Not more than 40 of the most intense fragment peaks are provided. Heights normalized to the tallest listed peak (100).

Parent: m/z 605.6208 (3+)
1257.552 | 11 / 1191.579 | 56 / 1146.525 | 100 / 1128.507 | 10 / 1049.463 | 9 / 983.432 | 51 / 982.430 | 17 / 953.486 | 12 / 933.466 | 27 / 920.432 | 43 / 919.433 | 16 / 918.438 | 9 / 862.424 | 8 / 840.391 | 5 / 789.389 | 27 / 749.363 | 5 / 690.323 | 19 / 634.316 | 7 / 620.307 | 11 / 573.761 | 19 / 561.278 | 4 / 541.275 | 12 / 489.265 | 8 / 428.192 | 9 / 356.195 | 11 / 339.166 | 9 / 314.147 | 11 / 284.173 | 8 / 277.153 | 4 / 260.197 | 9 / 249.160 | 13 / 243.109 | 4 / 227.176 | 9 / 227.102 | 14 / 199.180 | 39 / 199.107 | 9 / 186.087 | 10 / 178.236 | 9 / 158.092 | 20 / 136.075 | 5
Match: NAQNLQPEMVENYHK
Match confidence: 0.99
Also possible: none in contention
PTMs: none | Precursor error: -0.6 ppm | Intensity explained: 53% | Backbone bonds with an ion: 11 of 14 | Protein: Pyrimidodiazepine synthase-like (LOC113501099, A0A7E5WB72) | Protein positions: 128-142 | Protein's organism: Trichoplusia ni | Precursor neutral mass: 1813.841 Da | Termini: one end was not made by the enzyme
Identified fragments: 136.075: immonium Y; 158.092: a2; 186.087: b2; 199.107: int PE-CO; 227.102: int PE; 243.109: int QN; 284.173: y2; 314.147: b3; 356.195: int QNL; 428.192: b4; 541.275: b5; 561.278: y4; 573.761: y9++; 690.323: y5; 749.363: b7-NH3; 789.389: y6; 920.432: y7; 1049.463: y8; 1128.507: y9-H2O; 1146.525: y9; 1257.552: y10-NH3

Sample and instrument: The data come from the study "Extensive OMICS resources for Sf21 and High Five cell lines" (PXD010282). The study covers Spodoptera frugiperda and Trichoplusia ni. The sample: strain: High Five; material: cells; extract: tryptic peptides, high pH reversed-phase prefractionated; method: MaxQuant Andromeda peak list, HCD FTMS. Peptides were generated by digestion with trypsin. Charge deconvolution was applied to those fragments whose charge was readable.